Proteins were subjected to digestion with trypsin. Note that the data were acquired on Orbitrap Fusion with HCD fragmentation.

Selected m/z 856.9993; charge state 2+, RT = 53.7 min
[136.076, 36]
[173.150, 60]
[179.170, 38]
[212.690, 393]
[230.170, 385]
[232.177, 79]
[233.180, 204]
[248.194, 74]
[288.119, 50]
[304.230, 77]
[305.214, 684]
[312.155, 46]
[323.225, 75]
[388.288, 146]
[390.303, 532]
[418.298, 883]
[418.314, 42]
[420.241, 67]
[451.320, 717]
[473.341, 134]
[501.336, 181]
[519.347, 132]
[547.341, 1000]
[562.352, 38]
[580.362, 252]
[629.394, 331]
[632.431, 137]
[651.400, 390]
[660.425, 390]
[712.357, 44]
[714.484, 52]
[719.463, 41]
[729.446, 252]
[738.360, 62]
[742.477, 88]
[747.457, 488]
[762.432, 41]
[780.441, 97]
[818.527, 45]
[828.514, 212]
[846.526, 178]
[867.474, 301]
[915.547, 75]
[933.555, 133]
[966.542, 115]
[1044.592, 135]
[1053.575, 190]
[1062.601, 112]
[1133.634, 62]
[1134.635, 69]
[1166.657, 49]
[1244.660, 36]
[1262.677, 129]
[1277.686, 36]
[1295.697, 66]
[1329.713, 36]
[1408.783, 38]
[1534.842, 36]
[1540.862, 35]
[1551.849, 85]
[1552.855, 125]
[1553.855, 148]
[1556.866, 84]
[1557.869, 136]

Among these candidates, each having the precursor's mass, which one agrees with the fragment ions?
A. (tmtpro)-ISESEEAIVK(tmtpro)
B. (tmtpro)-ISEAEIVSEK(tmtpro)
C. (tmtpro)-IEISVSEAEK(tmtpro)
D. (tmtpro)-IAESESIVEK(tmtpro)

Pick C, (tmtpro)-IEISVSEAEK(tmtpro).

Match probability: 99%
Labelled peaks: b2 at 547.341 | b1 at 418.298 | y1 at 451.320 | intact tag at 305.214 | a1 at 390.303 | b4 at 747.457 | b3 at 660.425 | y3 at 651.400 | y5 at 867.474 | y2 at 580.362 | b4-H2O at 729.446 | b5-H2O at 828.514 | y7 at 1053.575 | b5 at 846.526 | a3 at 632.431 | b7-H2O at 1044.592 | b6 at 933.555 | a2 at 519.347 | b9 at 1262.677 | y6 at 966.542 | b7 at 1062.601 | y4 at 780.441 | b6-H2O at 915.547 | b8+i at 1134.635 | y9 at 1295.697 | b8 at 1133.634 | internal SEA at 288.119 | y8 at 1166.657 | a5 at 818.527 | a4 at 719.463 | y4-H2O at 762.432 | y2-H2O at 562.352 | y9-H2O at 1277.686 | b9-H2O at 1244.660